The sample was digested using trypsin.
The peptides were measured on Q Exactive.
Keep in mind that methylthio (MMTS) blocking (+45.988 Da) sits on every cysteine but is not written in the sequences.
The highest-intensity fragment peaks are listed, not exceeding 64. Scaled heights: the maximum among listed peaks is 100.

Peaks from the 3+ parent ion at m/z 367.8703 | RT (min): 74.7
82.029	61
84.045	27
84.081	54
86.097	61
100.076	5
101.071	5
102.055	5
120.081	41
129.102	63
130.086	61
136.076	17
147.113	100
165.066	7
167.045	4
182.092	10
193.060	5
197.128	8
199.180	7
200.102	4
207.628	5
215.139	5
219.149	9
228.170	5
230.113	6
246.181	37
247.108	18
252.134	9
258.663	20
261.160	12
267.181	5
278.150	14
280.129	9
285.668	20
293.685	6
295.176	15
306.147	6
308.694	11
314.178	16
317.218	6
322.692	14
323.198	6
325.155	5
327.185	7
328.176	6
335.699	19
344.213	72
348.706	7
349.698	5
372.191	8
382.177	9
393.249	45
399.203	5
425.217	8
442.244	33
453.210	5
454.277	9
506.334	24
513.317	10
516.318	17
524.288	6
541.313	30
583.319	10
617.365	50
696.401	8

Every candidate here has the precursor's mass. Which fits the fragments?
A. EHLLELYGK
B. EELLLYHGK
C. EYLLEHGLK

Candidate C. b and y ions matched to peaks: 1 for A, 1 for B and 6 for C.

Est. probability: 0.99
Fragment matches: {"y1+": 147.113, "y3+": 317.218, "y4+": 454.277, "y5+": 583.319, "y6+": 696.401, "y6++": 348.706, "y1-H2O+": 129.102, "y1-NH3+": 130.086, "a1+": 102.055, "imm(E-H2O)": 84.045, "imm(K-NH3)": 84.081, "imm(L/I)": 86.097, "imm(Y)": 136.076}